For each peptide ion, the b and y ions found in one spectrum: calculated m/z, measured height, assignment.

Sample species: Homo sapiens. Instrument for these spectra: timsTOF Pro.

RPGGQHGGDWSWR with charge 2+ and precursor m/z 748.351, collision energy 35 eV
254.161/94 b2 | 633.322/35 b6 | 634.310/88 y4 | 747.365/100 b8 | 749.337/77 y5
862.391/58 b9 | 863.379/38 y7 | 1048.471/31 b10 | 1321.582/51 b12

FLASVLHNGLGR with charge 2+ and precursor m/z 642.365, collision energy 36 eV
261.160/35 b2 | 332.197/39 b3 | 402.246/15 y4 | 419.229/40 b4 | 516.289/32 y5
518.297/30 b5 | 631.381/17 b6 | 653.348/94 y6 | 766.432/100 y7 | 768.440/19 b7
865.500/56 y8 | 952.532/18 y9 | 1023.569/34 y10

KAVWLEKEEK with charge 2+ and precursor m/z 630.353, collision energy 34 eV
276.155/93 y2 | 299.208/75 b3 | 405.198/52 y3 | 485.287/78 b4 | 533.293/10 y4
598.371/100 b5 | 662.336/64 y5 | 727.414/44 b6 | 775.420/10 y6 | 855.509/76 b7
961.499/40 y7 | 1060.567/67 y8 | 1113.594/44 b9 | 1131.604/14 y9

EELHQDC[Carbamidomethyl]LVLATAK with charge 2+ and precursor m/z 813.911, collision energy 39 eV
390.235/29 y4 | 503.319/33 y5 | 509.235/100 b4 | 752.321/57 b6 | 990.529/39 y9
1025.436/14 b8 | 1124.504/32 b9 | 1255.646/14 y11 | 1308.625/37 b11

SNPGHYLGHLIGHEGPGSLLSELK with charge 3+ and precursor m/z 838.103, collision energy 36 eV
260.197/64 y2 | 482.225/72 b9^2 | 493.215/81 b5 | 595.309/91 b11^2 | 633.838/17 y12^2
656.279/62 b6 | 662.349/39 y13^2 | 702.440/22 y6 | 718.891/22 y14^2 | 756.871/38 b14^2
769.363/41 b7 | 785.381/100 b15^2 | 872.473/36 y17^2 | 929.015/59 y18^2 | 1000.567/59 y10
1010.547/100 y19^2 | 1129.610/73 y11 | 1156.113/91 y22^2

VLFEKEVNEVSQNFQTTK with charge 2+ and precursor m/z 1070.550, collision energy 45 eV
213.160/46 b2 | 360.228/100 b3 | 489.271/12 b4 | 624.335/40 y5 | 738.378/52 y6
746.408/21 b6 | 845.477/26 b7 | 866.437/39 y7 | 953.469/82 y8 | 959.520/60 b8
1052.537/24 y9 | 1181.580/11 y10 | 1187.631/11 b10 | 1295.623/24 y11

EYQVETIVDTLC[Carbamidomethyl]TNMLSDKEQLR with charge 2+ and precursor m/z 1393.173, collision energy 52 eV
421.172/53 b3 | 545.304/94 y4 | 649.283/62 b5 | 673.399/27 y5 | 750.330/30 b6
788.426/53 y6 | 875.458/14 y7 | 962.483/41 b8 | 988.542/68 y8 | 1178.558/100 b10
1233.626/31 y10

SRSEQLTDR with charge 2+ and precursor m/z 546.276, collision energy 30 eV
244.140/95 b2 | 460.215/100 b4 | 504.278/41 y4 | 588.274/59 b5 | 632.336/56 y5
761.379/61 y6 | 848.411/61 y7

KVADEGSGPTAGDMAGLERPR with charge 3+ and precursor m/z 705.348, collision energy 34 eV
299.208/21 b3 | 414.235/39 b4 | 421.206/41 b9^2 | 465.253/75 y8^2 | 543.277/67 b5
551.277/60 y10^2 | 557.315/40 y4 | 586.796/12 y11^2 | 593.273/11 b13^2 | 637.320/56 y12^2
685.846/42 y13^2 | 694.312/38 b15^2 | 714.357/53 y14^2 | 727.421/36 y6 | 744.352/85 b8
757.873/61 y15^2 | 786.383/100 y16^2 | 850.905/49 y17^2 | 908.418/54 y18^2 | 921.936/15 b19^2
929.499/45 y8 | 943.937/30 y19^2 | 993.471/52 y20^2 | 1101.547/9 y10 | 1387.616/40 b15

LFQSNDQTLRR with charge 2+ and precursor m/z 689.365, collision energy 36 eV
389.218/26 b3 | 444.304/29 y3 | 590.293/54 b5 | 673.410/97 y5 | 705.320/53 b6
989.512/100 y8

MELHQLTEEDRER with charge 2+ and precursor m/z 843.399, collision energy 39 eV
460.263/74 y3 | 511.233/40 b4 | 575.290/83 y4 | 639.292/100 b5 | 704.332/19 y5
752.376/75 b6 | 1047.506/38 y8 | 1226.536/72 b10

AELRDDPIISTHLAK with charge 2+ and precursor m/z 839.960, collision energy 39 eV
331.234/61 y3 | 468.293/53 y4 | 470.272/10 b4 | 569.341/51 y5 | 585.299/11 b5
656.373/57 y6 | 700.326/100 b6 | 769.457/50 y7 | 797.379/69 b7 | 882.541/12 y8
910.463/22 b8 | 979.594/45 y9 | 1023.547/11 b9 | 1211.627/10 b11 | 1348.686/22 b12